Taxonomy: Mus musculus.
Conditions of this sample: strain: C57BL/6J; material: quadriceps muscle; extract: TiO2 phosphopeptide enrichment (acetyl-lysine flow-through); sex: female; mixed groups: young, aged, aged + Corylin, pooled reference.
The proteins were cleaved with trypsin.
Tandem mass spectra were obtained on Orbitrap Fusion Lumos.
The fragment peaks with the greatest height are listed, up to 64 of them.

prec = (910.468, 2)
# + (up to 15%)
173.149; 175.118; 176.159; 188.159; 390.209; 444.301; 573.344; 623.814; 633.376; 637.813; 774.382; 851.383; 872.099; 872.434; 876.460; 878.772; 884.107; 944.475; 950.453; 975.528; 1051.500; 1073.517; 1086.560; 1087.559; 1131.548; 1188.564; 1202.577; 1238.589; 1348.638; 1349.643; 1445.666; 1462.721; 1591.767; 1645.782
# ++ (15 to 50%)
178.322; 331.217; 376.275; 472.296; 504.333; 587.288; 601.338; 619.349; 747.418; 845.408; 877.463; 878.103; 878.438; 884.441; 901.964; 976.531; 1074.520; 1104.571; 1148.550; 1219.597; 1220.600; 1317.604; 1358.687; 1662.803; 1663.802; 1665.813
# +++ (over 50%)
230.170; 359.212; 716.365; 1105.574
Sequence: [TMT6plex]-ELEN[Deamidated]EVENEQK[TMT6plex] (99%)
Share of listed intensity explained: 49%
Bond coverage: 10 of 10
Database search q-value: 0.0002
Precursor neutral mass: 1818.921 Da
Order not fixed by the main ion series: none
What each peak is: 376.275 [y1 +K[TMT6plex]], 504.333 [y2 +Q], 633.376 [y3 +E], 747.418 [y4 +N], 876.460 [y5 +E], 975.528 [y6 +V], 1104.571 [y7 +E], 1219.597 [y8 +N[Deamidated]], 1348.638 [y9 +E], 359.212 [b1 +[TMT6plex]-E], 472.296 [b2 +L], 601.338 [b3 +E], 716.365 [b4 +N[Deamidated]], 845.408 [b5 +E], 944.475 [b6 +V], 1073.517 [b7 +E], 1086.560 [y7-H2O], 1202.577 [y8-NH3], 331.217 [a1], 444.301 [a2], 573.344 [a3], 230.170 [intact tag]